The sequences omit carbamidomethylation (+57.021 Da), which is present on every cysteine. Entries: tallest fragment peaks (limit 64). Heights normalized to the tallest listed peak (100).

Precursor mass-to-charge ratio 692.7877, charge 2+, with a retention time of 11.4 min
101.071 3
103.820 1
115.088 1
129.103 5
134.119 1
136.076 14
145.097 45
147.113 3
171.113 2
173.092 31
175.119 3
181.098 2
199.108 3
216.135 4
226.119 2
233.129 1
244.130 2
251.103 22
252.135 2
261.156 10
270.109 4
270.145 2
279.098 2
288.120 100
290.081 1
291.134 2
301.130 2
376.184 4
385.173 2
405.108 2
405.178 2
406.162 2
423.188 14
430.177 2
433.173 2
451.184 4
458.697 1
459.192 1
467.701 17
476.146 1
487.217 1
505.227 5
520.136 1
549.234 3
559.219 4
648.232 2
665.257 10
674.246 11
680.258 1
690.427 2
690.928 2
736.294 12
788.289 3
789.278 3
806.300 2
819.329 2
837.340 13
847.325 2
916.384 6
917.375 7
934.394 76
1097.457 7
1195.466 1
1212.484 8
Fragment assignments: [(129.10, "y1-H2O"), (136.08, "Y immonium"), (145.10, "a2"), (147.11, "y1"), (171.11, "PT-CO internal"), (173.09, "b2"), (181.10, "PT-H2O internal"), (199.11, "PT internal"), (244.13, "y2-NH3"), (251.10, "DY-CO internal"), (252.14, "PTA-H2O internal"), (261.16, "y2"), (270.11, "b3-H2O"), (270.15, "PTA internal"), (279.10, "DY internal"), (288.12, "b3"), (290.08, "CE internal"), (376.18, "y3"), (405.11, "CED internal"), (423.19, "a4"), (430.18, "PTAC internal"), (433.17, "b4-H2O"), (451.18, "b4"), (458.70, "y8-H2O++"), (459.19, "y8-NH3++"), (467.70, "y8++"), (476.15, "ACED internal"), (487.22, "y4-H2O"), (505.23, "y4"), (549.23, "y9++"), (559.22, "PTACE internal"), (648.23, "y5-NH3"), (665.26, "y5"), (674.25, "PTACED internal"), (736.29, "y6"), (819.33, "y7-H2O"), (837.34, "y7"), (916.38, "y8-H2O"), (917.38, "y8-NH3"), (934.39, "y8"), (1097.46, "y9"), (1195.47, "y10-NH3"), (1212.48, "y10")]
Best candidate: TADYPTACEDNK (very strong, 99%)
Mods: only the fixed ones
Elemental formula: C56H85N15O24S
Theoretical neutral mass: 1383.5613 Da
Error: -0.3 ppm
Intensity explained: 92%
Bond coverage: 10 of 11
Residues the ladder does not order: T1-A2

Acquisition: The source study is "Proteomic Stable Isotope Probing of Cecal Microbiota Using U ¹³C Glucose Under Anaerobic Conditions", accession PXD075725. Cleavage enzyme: trypsin. Which instrument and fragmentation? Orbitrap Fusion Lumos and HCD.